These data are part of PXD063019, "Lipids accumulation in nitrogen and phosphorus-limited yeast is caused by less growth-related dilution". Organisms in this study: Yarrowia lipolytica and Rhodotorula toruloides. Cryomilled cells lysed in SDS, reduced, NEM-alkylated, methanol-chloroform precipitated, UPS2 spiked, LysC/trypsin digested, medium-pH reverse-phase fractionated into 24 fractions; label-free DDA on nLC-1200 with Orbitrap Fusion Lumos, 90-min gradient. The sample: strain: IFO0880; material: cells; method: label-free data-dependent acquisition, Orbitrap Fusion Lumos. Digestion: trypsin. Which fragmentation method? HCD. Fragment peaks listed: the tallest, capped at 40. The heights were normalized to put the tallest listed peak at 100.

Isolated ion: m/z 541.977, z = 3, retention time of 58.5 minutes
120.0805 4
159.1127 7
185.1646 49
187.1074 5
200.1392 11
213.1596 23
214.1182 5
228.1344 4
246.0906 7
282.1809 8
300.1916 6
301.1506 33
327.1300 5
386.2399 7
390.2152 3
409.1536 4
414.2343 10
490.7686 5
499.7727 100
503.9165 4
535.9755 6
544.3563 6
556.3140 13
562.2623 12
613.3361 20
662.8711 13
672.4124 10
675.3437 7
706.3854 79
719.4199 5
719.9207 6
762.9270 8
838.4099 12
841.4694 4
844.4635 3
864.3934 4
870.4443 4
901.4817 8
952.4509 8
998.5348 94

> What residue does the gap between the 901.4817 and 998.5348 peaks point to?
They sit 97.0531 apart, and that matches proline (P) (residue mass 97.0528).

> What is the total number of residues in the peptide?
The peptide has 17 residues.

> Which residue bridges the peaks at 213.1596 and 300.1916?
A difference of 87.0320 is observed; it matches serine (S), residue mass 87.0320.

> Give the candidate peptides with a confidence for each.
VLSVNIPGGDGAGALRK
Confidence: high, 99%

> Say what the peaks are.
{"int. SV-CO": 159.1127, "a2": 185.1646, "int. SV": 187.1074, "y3-NH3²⁺": 200.1392, "b2": 213.1596, "int. VN": 214.1182, "int. NI": 228.1344, "b3-H2O": 282.1809, "b3": 300.1916, "int. SVN": 301.1506, "int. PGGD": 327.1300, "int. LSVN": 414.2343, "y11-H2O²⁺": 490.7686, "y11²⁺": 499.7727, "precursor-H2O³⁺": 535.9755, "y5": 544.3563, "y12²⁺": 556.3140, "y13²⁺": 613.3361, "y14²⁺": 662.8711, "y7": 672.4124, "y15²⁺": 706.3854, "y16²⁺": 762.9270, "y9": 844.4635, "y10": 901.4817, "y11": 998.5348}

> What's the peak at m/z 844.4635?
It is y9 at m/z 844.4635: the last 9 residues (GDGAGALRK), charge 1+.

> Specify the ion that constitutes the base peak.
The ion at m/z 499.7727 is y11²⁺, corresponding to the last 11 residues (PGGDGAGALRK), charge 2+.

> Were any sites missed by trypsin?
Yes; the enzyme missed 1, after R16.